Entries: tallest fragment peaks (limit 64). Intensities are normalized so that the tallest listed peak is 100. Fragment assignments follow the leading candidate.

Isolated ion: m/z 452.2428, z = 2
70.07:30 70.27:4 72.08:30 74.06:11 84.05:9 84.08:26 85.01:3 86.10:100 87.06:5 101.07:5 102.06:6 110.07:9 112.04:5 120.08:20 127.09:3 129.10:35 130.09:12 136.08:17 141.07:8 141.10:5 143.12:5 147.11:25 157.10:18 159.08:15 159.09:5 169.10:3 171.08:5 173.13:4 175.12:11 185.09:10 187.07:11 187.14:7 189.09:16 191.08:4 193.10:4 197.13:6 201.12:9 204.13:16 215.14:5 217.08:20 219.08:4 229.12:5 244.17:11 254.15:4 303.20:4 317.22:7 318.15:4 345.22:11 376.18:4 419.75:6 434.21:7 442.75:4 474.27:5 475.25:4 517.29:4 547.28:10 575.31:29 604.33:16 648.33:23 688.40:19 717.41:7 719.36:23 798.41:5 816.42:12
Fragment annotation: 147.11: y1, 204.13: y2, 317.22: y3, 517.29: y5, 604.33: y6, 717.41: y7, 187.07: b2, 129.10: y1-H2O, 130.09: y1-NH3, 159.08: a2, 84.05: immonium E-H2O, 84.08: immonium K-NH3, 86.10: immonium L/I, 102.06: immonium E
Peptide call: GELSAEIGK (confidence 0.98)
PTMs: none; Molecular formula: C38H66N10O15; Theoretical neutral mass: 902.4709 Da; Precursor mass error: +0.1 ppm; Intensity explained: 38%; Bond coverage: 6 of 8; From protein: Leucine Rich Repeat (SAMN05444388_10131, A0A1M5FPR9); Organism: Flavobacterium johnsoniae; Measured neutral mass: 902.471 Da

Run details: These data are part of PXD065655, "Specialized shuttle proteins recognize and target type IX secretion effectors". This one is from Flavobacterium johnsoniae. Sample details: strain: CJ1827 (streptomycin-resistant derivative of ATCC 17061); material: cell lysate; medium: Casitone Yeast Extract (CYE); extract: anti-GFP co-immunoprecipitation after DSSO cross-linking. Proteins were digested with trypsin. Measurements were performed with Q Exactive Plus as the instrument. Note that fragments of known charge are reported as if singly charged.